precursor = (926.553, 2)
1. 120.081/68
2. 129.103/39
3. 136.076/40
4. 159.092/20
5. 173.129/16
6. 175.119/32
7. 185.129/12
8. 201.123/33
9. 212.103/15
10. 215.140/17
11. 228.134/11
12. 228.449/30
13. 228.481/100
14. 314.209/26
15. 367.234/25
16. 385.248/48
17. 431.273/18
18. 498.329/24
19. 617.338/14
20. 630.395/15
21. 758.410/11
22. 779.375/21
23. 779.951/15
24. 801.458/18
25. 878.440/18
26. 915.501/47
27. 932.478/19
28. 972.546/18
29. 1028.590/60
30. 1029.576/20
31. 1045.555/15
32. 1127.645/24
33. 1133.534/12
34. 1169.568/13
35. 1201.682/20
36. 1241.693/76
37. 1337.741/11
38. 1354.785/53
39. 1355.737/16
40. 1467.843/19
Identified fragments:
175.119 → y1 +R
431.273 → y4 +AKG
617.338 → y6 +AD
801.458 → y8 +AL
915.501 → y9 +N
1028.590 → y10 +L
1127.645 → y11 +V
1241.693 → y12 +N
1354.785 → y13 +I
201.123 → b2 +SL
314.209 → b3 +L
385.248 → b4 +A
498.329 → b5 +L
1337.741 → y13-NH3
367.234 → b4-H2O
173.129 → a2
185.129 → int(LA)
228.134 → int(IN)
Sequences that fit:
  SLLALINVLNALADAKGR (very strong)
PTMs: none
Formula: C82H146N24O24
Calculated mass: 1851.0942 Da
Bond coverage: 12 of 17
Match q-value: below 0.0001
Protein: Kinesin-like protein KIF18B (KIF18B, Q86Y91)
Location: 280-297
Observed mass: 1851.091 Da
Order taken from the database: S1-L2, A11-L12, A13-D14, A15-G17

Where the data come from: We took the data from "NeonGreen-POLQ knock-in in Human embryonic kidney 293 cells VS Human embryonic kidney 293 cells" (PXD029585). Taxon: Homo sapiens. Conditions of this sample: strain: HEK-293T; material: nuclear extract; extract: mNeonGreen-Trap immunoprecipitation. Cleaved with trypsin. For these measurements the instrument was Orbitrap Exploris 480 and fragmentation was done by HCD.